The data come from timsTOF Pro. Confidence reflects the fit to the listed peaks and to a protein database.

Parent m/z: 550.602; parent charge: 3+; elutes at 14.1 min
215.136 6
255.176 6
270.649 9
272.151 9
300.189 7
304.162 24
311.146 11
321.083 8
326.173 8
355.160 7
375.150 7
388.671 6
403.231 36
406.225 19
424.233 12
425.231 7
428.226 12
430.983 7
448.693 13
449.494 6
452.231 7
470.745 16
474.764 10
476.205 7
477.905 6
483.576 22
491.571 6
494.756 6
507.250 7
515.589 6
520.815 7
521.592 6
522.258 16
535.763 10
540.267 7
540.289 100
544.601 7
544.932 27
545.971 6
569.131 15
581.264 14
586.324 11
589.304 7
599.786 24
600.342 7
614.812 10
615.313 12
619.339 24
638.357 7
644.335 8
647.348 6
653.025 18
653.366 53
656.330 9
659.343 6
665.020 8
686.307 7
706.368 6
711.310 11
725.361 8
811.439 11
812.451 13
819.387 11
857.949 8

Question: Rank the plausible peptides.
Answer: SGGHLEEEGTIHVER
Reliability: 99%

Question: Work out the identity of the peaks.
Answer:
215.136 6 ?
255.176 6 ?
270.649 9 y4²⁺
272.151 9 ?
300.189 7 ?
304.162 24 y2
311.146 11 ?
321.083 8 ?
326.173 8 ?
355.160 7 ?
375.150 7 ?
388.671 6 ?
403.231 36 y3
406.225 19 y7²⁺
424.233 12 a5
425.231 7 ?
428.226 12 ?
430.983 7 ?
448.693 13 b9²⁺
449.494 6 ?
452.231 7 b5
470.745 16 y8²⁺
474.764 10 ?
476.205 7 ?
477.905 6 ?
483.576 22 y12³⁺
491.571 6 ?
494.756 6 ?
507.250 7 ?
515.589 6 ?
520.815 7 ?
521.592 6 y14³⁺
522.258 16 ?
535.763 10 ?
540.267 7 ?
540.289 100 y4
544.601 7 precursor-H2O³⁺
544.932 27 precursor-NH3³⁺
545.971 6 ?
569.131 15 ?
581.264 14 b6
586.324 11 ?
589.304 7 ?
599.786 24 y10²⁺
600.342 7 ?
614.812 10 ?
615.313 12 ?
619.339 24 ?
638.357 7 ?
644.335 8 ?
647.348 6 ?
653.025 18 ?
653.366 53 y5
656.330 9 y11²⁺
659.343 6 ?
665.020 8 ?
686.307 7 ?
706.368 6 ?
711.310 11 ?
725.361 8 ?
811.439 11 y7
812.451 13 ?
819.387 11 ?
857.949 8 ?